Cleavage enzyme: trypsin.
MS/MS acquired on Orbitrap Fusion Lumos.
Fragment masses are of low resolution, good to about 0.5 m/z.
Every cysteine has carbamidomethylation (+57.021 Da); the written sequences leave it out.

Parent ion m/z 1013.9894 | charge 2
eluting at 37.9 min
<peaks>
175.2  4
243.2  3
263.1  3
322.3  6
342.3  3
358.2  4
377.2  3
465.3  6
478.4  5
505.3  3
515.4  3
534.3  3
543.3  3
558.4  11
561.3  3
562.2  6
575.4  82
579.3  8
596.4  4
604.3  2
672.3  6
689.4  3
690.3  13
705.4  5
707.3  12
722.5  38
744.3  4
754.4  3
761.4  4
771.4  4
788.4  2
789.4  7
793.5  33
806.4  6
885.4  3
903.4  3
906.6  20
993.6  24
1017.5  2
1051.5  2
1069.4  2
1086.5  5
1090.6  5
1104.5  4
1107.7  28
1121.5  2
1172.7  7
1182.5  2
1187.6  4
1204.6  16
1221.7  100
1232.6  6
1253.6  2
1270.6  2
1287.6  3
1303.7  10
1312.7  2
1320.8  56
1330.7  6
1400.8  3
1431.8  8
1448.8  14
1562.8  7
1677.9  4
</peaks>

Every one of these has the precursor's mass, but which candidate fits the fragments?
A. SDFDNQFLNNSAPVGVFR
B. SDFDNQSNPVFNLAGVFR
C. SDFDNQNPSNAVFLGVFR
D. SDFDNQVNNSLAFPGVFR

Select D (SDFDNQVNNSLAFPGVFR).

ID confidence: confident
Peak identities:
1221.7 → y11
575.4 → y5
1320.8 → y12
722.5 → y6
793.5 → y7
1107.7 → y10
993.6 → y9
906.6 → y8
1204.6 → y11-NH3
1448.8 → y13
690.3 → b6-NH3
707.3 → b6
558.4 → y5-NH3
1303.7 → y12-NH3
579.3 → b5
1431.8 → y13-NH3
1562.8 → y14
789.4 → b7-NH3
806.4 → b7
465.3 → b4
562.2 → b5-NH3
1090.6 → y10-NH3
705.4 → y6-NH3
478.4 → y4
1104.5 → b10-NH3
1677.9 → y15
689.4 → b6-H2O
561.3 → b5-H2O
1287.6 → b12-H2O
903.4 → b8-NH3
1121.5 → b10
788.4 → b7-H2O
1017.5 → b9-NH3